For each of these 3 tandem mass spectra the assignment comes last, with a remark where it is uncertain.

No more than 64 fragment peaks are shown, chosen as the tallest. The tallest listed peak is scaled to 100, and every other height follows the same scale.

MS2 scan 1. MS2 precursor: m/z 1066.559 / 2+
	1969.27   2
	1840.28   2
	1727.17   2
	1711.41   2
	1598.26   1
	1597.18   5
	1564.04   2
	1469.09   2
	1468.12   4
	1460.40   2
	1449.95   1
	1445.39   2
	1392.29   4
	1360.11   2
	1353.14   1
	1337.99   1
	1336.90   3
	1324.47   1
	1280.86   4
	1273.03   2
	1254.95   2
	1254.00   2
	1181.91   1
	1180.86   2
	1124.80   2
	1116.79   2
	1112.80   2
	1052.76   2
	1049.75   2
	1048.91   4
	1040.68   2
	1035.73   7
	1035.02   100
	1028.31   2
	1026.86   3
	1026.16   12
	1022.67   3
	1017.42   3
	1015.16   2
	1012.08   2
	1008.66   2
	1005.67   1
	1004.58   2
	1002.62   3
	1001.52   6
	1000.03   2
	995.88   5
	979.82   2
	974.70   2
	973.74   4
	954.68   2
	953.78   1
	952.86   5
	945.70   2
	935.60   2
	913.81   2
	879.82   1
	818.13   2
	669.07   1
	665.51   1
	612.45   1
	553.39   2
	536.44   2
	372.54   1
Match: NEALAALLRDGETLEELM[+15.9949]K (confidence 90%)
Chemical formula: C90H154N24O33S | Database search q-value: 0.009 | Protein: Plastin-3 (PLS3, P13797)
Fragment assignments:
	1969.27   2 ?
	1840.28   2 ?
	1727.17   2 ?
	1711.41   2 ?
	1598.26   1 b15+ isotope
	1597.18   5 b15+
	1564.04   2 ?
	1469.09   2 b14+ isotope
	1468.12   4 b14+
	1460.40   2 ?
	1449.95   1 ?
	1445.39   2 ?
	1392.29   4 ?
	1360.11   2 ?
	1353.14   1 ?
	1337.99   1 ?
	1336.90   3 ?
	1324.47   1 ?
	1280.86   4 ?
	1273.03   2 ?
	1254.95   2 ?
	1254.00   2 b12+
	1181.91   1 ?
	1180.86   2 ?
	1124.80   2 ?
	1116.79   2 ?
	1112.80   2 ?
	1052.76   2 ?
	1049.75   2 ?
	1048.91   4 y9-NH3+
	1040.68   2 ?
	1035.73   7 ?
	1035.02   100 ?
	1028.31   2 ?
	1026.86   3 ?
	1026.16   12 ?
	1022.67   3 ?
	1017.42   3 ?
	1015.16   2 ?
	1012.08   2 ?
	1008.66   2 ?
	1005.67   1 ?
	1004.58   2 ?
	1002.62   3 ?
	1001.52   6 ?
	1000.03   2 ?
	995.88   5 ?
	979.82   2 ?
	974.70   2 ?
	973.74   4 ?
	954.68   2 ?
	953.78   1 b9+ isotope
	952.86   5 b9+
	945.70   2 ?
	935.60   2 ?
	913.81   2 ?
	879.82   1 ?
	818.13   2 ?
	669.07   1 ?
	665.51   1 ?
	612.45   1 ?
	553.39   2 ?
	536.44   2 ?
	372.54   1 ?

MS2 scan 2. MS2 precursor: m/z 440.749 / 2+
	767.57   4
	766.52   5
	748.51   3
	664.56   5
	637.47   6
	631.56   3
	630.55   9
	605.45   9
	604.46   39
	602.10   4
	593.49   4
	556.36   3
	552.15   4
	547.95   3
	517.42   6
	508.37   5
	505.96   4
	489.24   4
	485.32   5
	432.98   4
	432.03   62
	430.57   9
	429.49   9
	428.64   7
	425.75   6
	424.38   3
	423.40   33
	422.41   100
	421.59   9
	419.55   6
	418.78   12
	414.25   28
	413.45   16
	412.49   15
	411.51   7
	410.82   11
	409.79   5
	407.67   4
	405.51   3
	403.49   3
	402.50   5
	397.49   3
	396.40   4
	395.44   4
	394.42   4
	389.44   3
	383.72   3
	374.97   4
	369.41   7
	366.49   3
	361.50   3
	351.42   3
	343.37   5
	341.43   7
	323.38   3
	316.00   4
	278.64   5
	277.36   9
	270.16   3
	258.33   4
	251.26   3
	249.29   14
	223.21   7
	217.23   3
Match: LGSFTSIR (confidence 60%) or anything else (confidence 40%)
Fragment assignments:
	767.57   4 ?
	766.52   5 ?
	748.51   3 ?
	664.56   5 ?
	637.47   6 ?
	631.56   3 ?
	630.55   9 ?
	605.45   9 ?
	604.46   39 ?
	602.10   4 ?
	593.49   4 ?
	556.36   3 ?
	552.15   4 ?
	547.95   3 ?
	517.42   6 ?
	508.37   5 ?
	505.96   4 ?
	489.24   4 ?
	485.32   5 ?
	432.98   4 ?
	432.03   62 p-H2O++
	430.57   9 ?
	429.49   9 ?
	428.64   7 ?
	425.75   6 ?
	424.38   3 ?
	423.40   33 ?
	422.41   100 ?
	421.59   9 ?
	419.55   6 ?
	418.78   12 ?
	414.25   28 ?
	413.45   16 ?
	412.49   15 ?
	411.51   7 ?
	410.82   11 ?
	409.79   5 ?
	407.67   4 ?
	405.51   3 ?
	403.49   3 ?
	402.50   5 ?
	397.49   3 ?
	396.40   4 ?
	395.44   4 ?
	394.42   4 ?
	389.44   3 ?
	383.72   3 ?
	374.97   4 ?
	369.41   7 ?
	366.49   3 ?
	361.50   3 ?
	351.42   3 ?
	343.37   5 ?
	341.43   7 ?
	323.38   3 ?
	316.00   4 ?
	278.64   5 ?
	277.36   9 ?
	270.16   3 ?
	258.33   4 ?
	251.26   3 ?
	249.29   14 ?
	223.21   7 ?
	217.23   3 ?

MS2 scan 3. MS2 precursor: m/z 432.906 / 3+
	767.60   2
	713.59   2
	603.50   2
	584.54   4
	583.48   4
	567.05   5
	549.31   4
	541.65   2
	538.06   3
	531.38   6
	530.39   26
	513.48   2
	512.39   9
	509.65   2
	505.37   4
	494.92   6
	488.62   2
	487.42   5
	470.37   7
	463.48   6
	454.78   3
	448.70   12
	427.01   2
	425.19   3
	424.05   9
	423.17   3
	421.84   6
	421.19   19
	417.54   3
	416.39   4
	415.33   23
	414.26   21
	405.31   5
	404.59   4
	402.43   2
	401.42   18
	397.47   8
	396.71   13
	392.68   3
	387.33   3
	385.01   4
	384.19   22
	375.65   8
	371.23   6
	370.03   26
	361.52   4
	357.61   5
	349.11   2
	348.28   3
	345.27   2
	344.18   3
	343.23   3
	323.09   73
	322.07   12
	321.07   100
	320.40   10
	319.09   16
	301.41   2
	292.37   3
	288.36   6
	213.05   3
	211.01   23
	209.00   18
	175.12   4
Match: [+42.0106]-SRSPLNPSQLR (confidence 75%) or anything else (confidence 25%)
Fragment assignments:
	767.60   2 ?
	713.59   2 ?
	603.50   2 ?
	584.54   4 ?
	583.48   4 ?
	567.05   5 ?
	549.31   4 ?
	541.65   2 ?
	538.06   3 ?
	531.38   6 ?
	530.39   26 ?
	513.48   2 ?
	512.39   9 ?
	509.65   2 ?
	505.37   4 ?
	494.92   6 ?
	488.62   2 ?
	487.42   5 ?
	470.37   7 b4+
	463.48   6 ?
	454.78   3 ?
	448.70   12 ?
	427.01   2 ?
	425.19   3 ?
	424.05   9 ?
	423.17   3 ?
	421.84   6 ?
	421.19   19 ?
	417.54   3 ?
	416.39   4 ?
	415.33   23 ?
	414.26   21 y7++
	405.31   5 ?
	404.59   4 ?
	402.43   2 ?
	401.42   18 ?
	397.47   8 ?
	396.71   13 ?
	392.68   3 ?
	387.33   3 ?
	385.01   4 ?
	384.19   22 ?
	375.65   8 ?
	371.23   6 ?
	370.03   26 ?
	361.52   4 ?
	357.61   5 ?
	349.11   2 ?
	348.28   3 ?
	345.27   2 ?
	344.18   3 ?
	343.23   3 ?
	323.09   73 ?
	322.07   12 ?
	321.07   100 ?
	320.40   10 ?
	319.09   16 ?
	301.41   2 ?
	292.37   3 ?
	288.36   6 ?
	213.05   3 ?
	211.01   23 ?
	209.00   18 ?
	175.12   4 y1+

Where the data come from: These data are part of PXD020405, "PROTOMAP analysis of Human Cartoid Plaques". Derived from Homo sapiens. The study compares the proteome of ruptured (ulcerated) regions of human carotid atherosclerotic plaques with stable plaque tissue from the same specimens, using the PROTOMAP approach. The digesting enzyme was trypsin. Fragmented using CID. Fragments were measured at unit resolution, so match them within 0.5 m/z.